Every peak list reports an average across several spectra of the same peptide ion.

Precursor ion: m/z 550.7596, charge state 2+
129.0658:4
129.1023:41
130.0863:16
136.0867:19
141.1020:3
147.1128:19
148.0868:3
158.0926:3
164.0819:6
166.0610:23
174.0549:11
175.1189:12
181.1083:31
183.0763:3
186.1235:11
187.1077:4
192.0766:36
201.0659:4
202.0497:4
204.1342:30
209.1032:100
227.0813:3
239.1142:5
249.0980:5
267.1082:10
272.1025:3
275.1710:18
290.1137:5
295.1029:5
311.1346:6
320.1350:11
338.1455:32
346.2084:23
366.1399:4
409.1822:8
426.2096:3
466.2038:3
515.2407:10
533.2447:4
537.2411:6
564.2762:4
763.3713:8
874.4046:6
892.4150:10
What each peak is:
- y1, 147.1128
- y2, 204.1342
- y3, 275.1710
- y4, 346.2084
- y5, 564.2762
- y7, 763.3713
- y8, 892.4150
- y9^2+, 515.2407
- b2, 209.1032
- b3, 338.1455
- b4, 409.1822
- b5, 537.2411
- y1-18, 129.1023
- y1-17, 130.0863
- y2-18, 186.1235
- y2-17, 187.1077
- y8-18, 874.4046
- b3-18, 320.1350
- a2, 181.1083
- int AG, 129.0658
- int HE-28, 239.1142
- int HE-18, 249.0980
- int HE, 267.1082
- int W[Dioxidation]A, 290.1137
- int HEAQ, 466.2038
Sequences that fit: {"AHEAQW[Dioxidation]AAGK": "confident"}
PTMs: dioxidation on W6; Elemental formula: C47H69N15O16; Explained intensity: 73%; Species: Escherichia coli

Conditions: organism=Escherichia coli. These are HCD spectra.